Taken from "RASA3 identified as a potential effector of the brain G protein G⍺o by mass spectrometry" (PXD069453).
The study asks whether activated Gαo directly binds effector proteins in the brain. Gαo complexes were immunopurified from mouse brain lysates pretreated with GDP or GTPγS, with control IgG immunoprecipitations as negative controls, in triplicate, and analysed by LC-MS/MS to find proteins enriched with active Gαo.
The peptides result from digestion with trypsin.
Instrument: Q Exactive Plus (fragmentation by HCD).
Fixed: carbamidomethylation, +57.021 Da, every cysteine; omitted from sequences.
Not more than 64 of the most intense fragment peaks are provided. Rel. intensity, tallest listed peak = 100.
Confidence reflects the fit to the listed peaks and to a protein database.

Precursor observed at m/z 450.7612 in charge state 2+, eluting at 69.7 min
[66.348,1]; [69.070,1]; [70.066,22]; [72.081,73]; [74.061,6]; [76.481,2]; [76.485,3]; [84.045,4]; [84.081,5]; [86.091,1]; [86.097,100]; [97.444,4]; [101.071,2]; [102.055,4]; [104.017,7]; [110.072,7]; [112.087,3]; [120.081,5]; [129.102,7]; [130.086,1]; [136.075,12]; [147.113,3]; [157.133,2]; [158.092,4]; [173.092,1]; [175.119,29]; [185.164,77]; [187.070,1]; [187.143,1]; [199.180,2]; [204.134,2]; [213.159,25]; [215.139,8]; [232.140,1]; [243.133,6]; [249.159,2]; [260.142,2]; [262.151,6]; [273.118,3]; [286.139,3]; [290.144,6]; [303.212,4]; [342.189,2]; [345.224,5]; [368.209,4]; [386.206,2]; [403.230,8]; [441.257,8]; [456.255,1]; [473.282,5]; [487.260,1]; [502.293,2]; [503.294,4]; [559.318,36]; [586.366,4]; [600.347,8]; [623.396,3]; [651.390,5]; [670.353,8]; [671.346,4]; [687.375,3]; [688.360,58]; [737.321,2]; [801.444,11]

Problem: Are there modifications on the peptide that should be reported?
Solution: Modifications to report: none.

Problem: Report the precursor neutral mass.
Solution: The calculation (m/z − 1.00728) × 2 returns 899.508 Da.

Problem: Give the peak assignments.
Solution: 175.119 is y1 +R; 290.144 is y2 +D; 403.230 is y3 +I; 502.293 is y4 +V; 559.318 is y5 +G; 688.360 is y6 +E; 801.444 is y7 +L; 213.159 is b2 +VL; 158.092 is y1-NH3; 273.118 is y2-NH3; 386.206 is y3-NH3; 670.353 is y6-H2O; 185.164 is a2; 187.070 is internal EG; 215.139 is internal LE-CO; 243.133 is internal LE; 286.139 is internal EGV; 72.081 is V immonium; 84.045 is E-H2O immonium; 86.097 is L/I immonium; 102.055 is E immonium; 112.087 is R-NH3 immonium

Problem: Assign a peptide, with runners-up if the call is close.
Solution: VLEGVIDR
Probability: 0.99

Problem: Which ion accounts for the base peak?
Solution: m/z 86.097 is due to L/I immonium, that is, the immonium ion of leucine or isoleucine.

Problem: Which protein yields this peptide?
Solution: E3 ubiquitin-protein ligase TRIM9 (Trim9, Q8C7M3), residues 150 to 157.

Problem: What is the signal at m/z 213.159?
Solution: Ion: b2. m/z: 213.159. Corresponds to the first 2 residues (VL), charge 1+.